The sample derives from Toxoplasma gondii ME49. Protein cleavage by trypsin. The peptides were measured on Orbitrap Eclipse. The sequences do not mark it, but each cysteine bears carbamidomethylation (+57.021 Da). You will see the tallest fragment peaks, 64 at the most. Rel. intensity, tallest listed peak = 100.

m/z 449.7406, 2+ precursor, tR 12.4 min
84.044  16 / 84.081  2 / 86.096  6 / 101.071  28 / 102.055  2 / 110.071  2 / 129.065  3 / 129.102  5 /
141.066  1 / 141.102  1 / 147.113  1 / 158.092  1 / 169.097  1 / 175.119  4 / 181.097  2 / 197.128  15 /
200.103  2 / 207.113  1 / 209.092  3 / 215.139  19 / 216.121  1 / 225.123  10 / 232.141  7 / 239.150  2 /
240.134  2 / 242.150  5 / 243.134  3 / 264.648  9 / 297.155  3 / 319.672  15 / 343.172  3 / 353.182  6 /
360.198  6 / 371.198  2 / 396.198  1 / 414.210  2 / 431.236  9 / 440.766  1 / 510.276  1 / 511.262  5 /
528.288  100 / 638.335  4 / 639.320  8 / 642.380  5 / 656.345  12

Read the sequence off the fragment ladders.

The precursor is at m/z 449.7406, its charge is 2+, and its neutral mass is 897.467 Da.

The y series is read from the C-terminus and starts from water plus a proton (19.018):
y1 175.119: +156.101 = R
y2 232.141: +57.022 = G
y3 360.198: +128.057 = Q
y4 431.236: +71.038 = A
y5 528.288: +97.052 = P
y6 656.345: +128.057 = Q
End of the y ladder to MH+: 242.13 = a gap (could be E + L/I, or K + N, in either order)

That gives <242.13>QPAQGR; these steps do not settle the rest.

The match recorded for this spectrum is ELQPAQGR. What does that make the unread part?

EL weighs 242.127, for the gap of 242.13.
The peptide's calculated mass is 897.467 Da.

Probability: 0.99
Ions assigned:
y1+: 175.12
y2+: 232.14
y3+: 360.20
y4+: 431.24
y4++: 216.12
y5+: 528.29
y5++: 264.65
y6+: 656.35
b2+: 243.13
y1-NH3+: 158.09
y3-NH3+: 343.17
y4-NH3+: 414.21
y5-NH3+: 511.26
y6-NH3+: 639.32
b2-H2O+: 225.12
b3-H2O+: 353.18
a1+: 102.06
a2+: 215.14
PA-CO internal: 141.10
PA internal: 169.10
AQ internal: 200.10
LQ internal: 242.15
QPA internal: 297.16
immonium E-H2O: 84.04
immonium L/I: 86.10
immonium Q: 101.07